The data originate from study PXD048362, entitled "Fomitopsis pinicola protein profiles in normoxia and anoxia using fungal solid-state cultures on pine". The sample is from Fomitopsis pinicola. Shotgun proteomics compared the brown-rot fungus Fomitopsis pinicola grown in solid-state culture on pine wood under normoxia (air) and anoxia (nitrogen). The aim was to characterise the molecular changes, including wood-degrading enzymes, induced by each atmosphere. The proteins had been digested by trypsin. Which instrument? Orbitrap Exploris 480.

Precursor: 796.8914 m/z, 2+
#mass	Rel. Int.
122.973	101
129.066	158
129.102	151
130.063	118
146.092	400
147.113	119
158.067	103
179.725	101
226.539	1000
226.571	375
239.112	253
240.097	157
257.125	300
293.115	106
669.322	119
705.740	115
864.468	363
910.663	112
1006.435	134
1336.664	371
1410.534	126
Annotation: 129.102 is y1-H2O, 147.113 is y1, 239.112 is b2-H2O, 240.097 is b2-NH3, 257.125 is b2, 864.468 is y8, 1336.664 is y13
Candidate: QQPSSSNPYAAMLAK (tentative)